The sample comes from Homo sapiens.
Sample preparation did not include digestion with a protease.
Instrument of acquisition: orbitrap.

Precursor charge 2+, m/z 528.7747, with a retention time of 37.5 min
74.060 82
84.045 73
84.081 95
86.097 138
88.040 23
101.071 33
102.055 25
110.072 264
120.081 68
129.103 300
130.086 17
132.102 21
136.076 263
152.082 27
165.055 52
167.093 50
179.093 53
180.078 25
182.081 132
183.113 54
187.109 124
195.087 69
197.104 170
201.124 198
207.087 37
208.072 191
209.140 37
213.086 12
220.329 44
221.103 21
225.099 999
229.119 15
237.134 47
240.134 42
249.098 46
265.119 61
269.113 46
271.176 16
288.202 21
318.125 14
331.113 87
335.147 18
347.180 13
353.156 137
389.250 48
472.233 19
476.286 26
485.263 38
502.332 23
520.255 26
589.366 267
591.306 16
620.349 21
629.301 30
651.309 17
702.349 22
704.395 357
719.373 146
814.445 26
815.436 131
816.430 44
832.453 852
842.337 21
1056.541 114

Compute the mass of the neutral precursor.
The m/z less the proton mass (1.00728), all multiplied by 2, is 1055.535 Da.

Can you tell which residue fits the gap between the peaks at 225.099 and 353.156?
The interval measures 128.057 and matches glutamine (Q), residue mass 128.059.

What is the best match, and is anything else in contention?
SHQDSITRL - 99%

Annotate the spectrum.
74.06	immonium T
84.05	immonium Q-NH3
86.10	immonium L/I
88.04	immonium D
101.07	immonium Q
110.07	immonium H
132.10	y1
183.11	internal-SI-H2O
197.10	a2
201.12	internal-SI
207.09	b2-H2O
225.10	b2
271.18	y2-NH3
288.20	y2
335.15	b3-H2O
353.16	b3
389.25	y3
485.26	y8++
502.33	y4
589.37	y5
704.40	y6
814.45	y7-H2O
832.45	y7
1056.54	p